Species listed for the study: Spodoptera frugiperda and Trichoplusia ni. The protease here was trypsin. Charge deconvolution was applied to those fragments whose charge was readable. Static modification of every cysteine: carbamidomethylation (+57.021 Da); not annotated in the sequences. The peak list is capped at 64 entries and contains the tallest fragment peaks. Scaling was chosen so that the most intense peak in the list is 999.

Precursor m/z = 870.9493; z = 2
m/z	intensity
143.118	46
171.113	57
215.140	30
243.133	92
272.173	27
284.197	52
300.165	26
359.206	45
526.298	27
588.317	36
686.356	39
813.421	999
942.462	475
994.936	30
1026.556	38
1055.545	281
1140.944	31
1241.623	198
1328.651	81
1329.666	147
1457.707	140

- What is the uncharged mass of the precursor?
  1739.884 Da = 2 × (m/z − 1.00728).

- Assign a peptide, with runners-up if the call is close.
  AVLESWLEPQTQSPR, 0.99

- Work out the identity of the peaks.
  y2 272.173, y3 359.206, y5 588.317, y7 813.421, y8 942.462, y9 1055.545, y10 1241.623, y11 1328.651, y12 1457.707, b2 171.113, b3 284.197, b6 686.356, a2 143.118, int LE-CO 215.140, int LE 243.133

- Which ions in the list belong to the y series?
  y2, y3, y5, y7, y8, y9, y10, y11 and y12.

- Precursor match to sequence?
  The theoretical m/z is 870.9494, which gives an error of -0.1 ppm.

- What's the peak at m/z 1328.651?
  For m/z 1328.651, the assignment is y11: the last 11 residues (SWLEPQTQSPR), charge 1+.